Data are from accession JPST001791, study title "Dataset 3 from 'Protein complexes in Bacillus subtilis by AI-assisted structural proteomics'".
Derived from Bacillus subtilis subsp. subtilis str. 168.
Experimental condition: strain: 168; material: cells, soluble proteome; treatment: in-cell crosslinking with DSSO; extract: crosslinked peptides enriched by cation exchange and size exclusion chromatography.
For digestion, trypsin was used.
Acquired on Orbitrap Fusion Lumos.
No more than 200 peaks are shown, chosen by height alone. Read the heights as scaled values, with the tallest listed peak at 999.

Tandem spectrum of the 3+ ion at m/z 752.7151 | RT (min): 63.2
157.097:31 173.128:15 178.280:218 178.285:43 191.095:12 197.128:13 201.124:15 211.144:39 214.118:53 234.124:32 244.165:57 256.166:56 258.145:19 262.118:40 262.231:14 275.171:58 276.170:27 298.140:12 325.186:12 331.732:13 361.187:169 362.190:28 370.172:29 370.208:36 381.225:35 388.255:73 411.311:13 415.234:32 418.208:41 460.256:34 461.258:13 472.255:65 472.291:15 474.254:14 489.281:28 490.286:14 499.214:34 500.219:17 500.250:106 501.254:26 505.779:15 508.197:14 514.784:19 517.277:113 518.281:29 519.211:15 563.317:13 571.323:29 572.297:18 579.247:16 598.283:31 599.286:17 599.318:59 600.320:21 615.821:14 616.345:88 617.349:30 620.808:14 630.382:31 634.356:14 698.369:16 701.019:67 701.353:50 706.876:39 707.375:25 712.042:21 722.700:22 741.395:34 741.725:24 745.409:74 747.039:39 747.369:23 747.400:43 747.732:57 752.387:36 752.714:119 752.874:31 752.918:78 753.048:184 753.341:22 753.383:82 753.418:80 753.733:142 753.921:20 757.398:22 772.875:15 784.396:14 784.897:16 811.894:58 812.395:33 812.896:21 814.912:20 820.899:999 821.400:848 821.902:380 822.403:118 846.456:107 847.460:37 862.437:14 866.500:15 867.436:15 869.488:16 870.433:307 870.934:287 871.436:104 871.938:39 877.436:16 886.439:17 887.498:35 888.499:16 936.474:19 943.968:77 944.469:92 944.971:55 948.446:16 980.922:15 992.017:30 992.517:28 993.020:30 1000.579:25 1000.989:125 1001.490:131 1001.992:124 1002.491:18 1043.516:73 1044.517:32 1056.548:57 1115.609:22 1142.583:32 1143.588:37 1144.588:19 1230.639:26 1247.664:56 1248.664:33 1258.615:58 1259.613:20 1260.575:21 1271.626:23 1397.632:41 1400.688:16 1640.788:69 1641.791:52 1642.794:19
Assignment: GVVNFVPGSGAEVGDYLVDHPK (confidence 0.90)
Precursor mass error: +0.5 ppm; Backbone bonds with an ion: 10 of 21; Precursor neutral mass: 2255.123 Da; Order not fixed by the main ion series: G1-V2, P7-A11, G14-D19, P21-K22
What each peak is: 820.899 (y(16)++), 821.400 (y(16)++ isotope), 821.902 (y(16)++ 2nd isotope), 870.433 (y(17)++), 870.934 (y(17)++ isotope), 753.048 (parent+++ isotope), 361.187 (int(VNF)), 1001.490 (y(19)++ isotope), 1000.989 (y(19)++), 1001.992 (y(19)++ 2nd isotope), 752.714 (parent+++), 822.403 (y(16)++ 3rd isotope), 517.277 (b(5)+), 500.250 (b(5)-NH3+), 871.436 (y(17)++ 2nd isotope), 944.469 (y(18)++ isotope), 616.345 (b(6)+), 753.383 (parent+++ 2nd isotope), 943.968 (y(18)++), 1043.516 (y(9)+), 1640.788 (y(16)+), 599.318 (b(6)-NH3+), 811.894 (y(16)-H2O++), 244.165 (y(2)+), 256.166 (b(3)+), 944.971 (y(18)++ 2nd isotope), 214.118 (int(VN)), 1641.791 (y(16)+ isotope), 262.118 (int(NF)), 871.938 (y(17)++ 3rd isotope), 747.039 (parent-NH3+++), 1143.588 (y(10)+ isotope), 370.208 (b(4)+), 381.225 (y(3)+), 460.256 (int(VVNF)), 499.214 (int(PGSGAE)), 812.395 (y(16)-H2O++ isotope), 234.124 (int(NF-CO)), 1044.517 (y(9)+ isotope), 1142.583 (y(10)+), 157.097 (b(2)+), 617.349 (b(6)+ isotope), 518.281 (b(5)+ isotope), 370.172 (int(PGSGA)), 362.190 (int(VNF) isotope), 489.281 (a(5)+), 501.254 (b(5)-NH3+ isotope), 747.369 (parent-NH3+++ isotope), 1271.626 (y(11)+), 812.896 (y(16)-H2O++ 2nd isotope), 600.320 (b(6)-NH3+ isotope), 1144.588 (y(10)+ 2nd isotope), 1642.794 (y(16)+ 2nd isotope), 1002.491 (y(19)++ 3rd isotope), 500.219 (int(PGSGAE) isotope), 490.286 (a(5)+ isotope), 197.128 (int(VP)), 461.258 (int(VVNF) isotope)